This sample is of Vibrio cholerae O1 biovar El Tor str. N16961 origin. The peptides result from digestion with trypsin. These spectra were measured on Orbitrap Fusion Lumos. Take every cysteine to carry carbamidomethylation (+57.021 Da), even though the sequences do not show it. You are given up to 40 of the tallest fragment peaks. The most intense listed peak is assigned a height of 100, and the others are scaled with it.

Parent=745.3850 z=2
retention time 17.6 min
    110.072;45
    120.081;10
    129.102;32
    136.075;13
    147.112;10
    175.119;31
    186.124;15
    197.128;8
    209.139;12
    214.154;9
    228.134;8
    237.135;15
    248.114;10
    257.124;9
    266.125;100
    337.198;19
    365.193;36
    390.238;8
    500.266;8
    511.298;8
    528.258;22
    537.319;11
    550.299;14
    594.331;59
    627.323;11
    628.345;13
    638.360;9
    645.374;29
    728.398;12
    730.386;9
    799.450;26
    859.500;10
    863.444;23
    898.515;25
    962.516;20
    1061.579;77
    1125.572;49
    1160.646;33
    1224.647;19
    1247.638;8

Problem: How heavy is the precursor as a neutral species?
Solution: The value is 1488.755 Da, the product of (m/z − 1.00728) and 2.

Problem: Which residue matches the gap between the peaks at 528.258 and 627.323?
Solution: For a gap of 99.065, the match is valine (V), with residue mass 99.068.

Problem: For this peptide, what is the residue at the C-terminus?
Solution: Arginine, i.e. R.

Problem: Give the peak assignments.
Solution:
y1	175.119
y5	645.374
y7	863.444
y8	962.516
y9	1125.572
y10	1224.647
b3	266.125
b4	365.193
b5	528.258
b6	627.323
y5-NH3	628.345
y7-CH4SO	799.450
y8-CH4SO	898.515
y9-CH4SO	1061.579
y10-CH4SO	1160.646
b3-H2O	248.114
a4	337.198
int. HV-CO	209.139
int. HV	237.135
imm H	110.072
imm Y	136.075

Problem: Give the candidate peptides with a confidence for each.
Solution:
* AGHVYVAM[Oxidation]PPLYR [0.99]